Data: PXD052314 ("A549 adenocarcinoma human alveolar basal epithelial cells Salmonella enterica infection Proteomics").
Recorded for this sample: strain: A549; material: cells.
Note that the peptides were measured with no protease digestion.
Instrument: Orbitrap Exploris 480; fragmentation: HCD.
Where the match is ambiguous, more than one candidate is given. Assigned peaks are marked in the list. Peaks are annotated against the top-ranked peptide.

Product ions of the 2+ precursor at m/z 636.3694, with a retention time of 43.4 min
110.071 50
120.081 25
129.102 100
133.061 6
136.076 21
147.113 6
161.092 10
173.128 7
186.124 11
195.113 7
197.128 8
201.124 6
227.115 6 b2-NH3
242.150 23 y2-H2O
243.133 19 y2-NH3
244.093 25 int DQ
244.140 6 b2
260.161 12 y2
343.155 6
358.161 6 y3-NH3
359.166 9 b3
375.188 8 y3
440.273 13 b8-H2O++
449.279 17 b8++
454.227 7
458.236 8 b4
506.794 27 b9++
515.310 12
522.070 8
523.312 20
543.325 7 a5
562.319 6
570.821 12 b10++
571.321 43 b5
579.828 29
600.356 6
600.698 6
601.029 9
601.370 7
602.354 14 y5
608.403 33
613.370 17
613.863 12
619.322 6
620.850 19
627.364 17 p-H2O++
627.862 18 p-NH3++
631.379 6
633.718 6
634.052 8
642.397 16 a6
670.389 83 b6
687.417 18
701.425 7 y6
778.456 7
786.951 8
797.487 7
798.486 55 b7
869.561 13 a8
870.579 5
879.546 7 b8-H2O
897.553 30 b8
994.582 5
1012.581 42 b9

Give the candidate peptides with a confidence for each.
SRDVIVKVDQI (prob. 99%)

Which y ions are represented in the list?
y2, y3, y5 and y6.